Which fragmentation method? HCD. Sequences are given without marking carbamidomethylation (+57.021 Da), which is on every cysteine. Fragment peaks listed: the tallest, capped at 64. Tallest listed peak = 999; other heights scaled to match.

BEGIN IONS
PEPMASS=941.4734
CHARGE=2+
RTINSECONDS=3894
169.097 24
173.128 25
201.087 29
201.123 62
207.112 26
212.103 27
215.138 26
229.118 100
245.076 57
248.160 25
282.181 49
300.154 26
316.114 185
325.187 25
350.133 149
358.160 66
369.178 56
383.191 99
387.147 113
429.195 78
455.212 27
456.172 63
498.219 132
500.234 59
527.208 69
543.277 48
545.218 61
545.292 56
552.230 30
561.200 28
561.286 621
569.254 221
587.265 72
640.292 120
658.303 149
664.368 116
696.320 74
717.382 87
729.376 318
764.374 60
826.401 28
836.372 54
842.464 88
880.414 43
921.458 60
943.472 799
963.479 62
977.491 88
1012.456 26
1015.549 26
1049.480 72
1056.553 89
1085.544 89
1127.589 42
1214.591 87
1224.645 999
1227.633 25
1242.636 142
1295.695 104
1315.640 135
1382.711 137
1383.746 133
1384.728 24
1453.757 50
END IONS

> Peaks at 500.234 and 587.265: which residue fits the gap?
Gap of 87.031 observed, consistent with residue mass 87.032 for serine (S).

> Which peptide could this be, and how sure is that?
LDEAASAPAIPEGVPTDTK
Reliability: 0.99

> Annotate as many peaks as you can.
169.097 (internal-AP); 201.087 (internal-EA); 201.123 (a_2); 229.118 (b_2); 245.076 (internal-DE); 248.160 (y_2); 282.181 (internal-PAI); 316.114 (internal-DEA); 358.160 (b_3); 383.191 (internal-PEGV); 429.195 (b_4); 500.234 (b_5); 543.277 (y_5-H2O); 561.286 (y_5); 569.254 (b_6-H2O); 587.265 (b_6); 640.292 (b_7-H2O); 658.303 (b_7); 717.382 (y_7); 826.401 (b_9); 921.458 (b_10-H2O); 943.472 (y_9); 1056.553 (y_10); 1127.589 (y_11); 1224.645 (y_12); 1295.695 (y_13); 1382.711 (y_14); 1453.757 (y_15)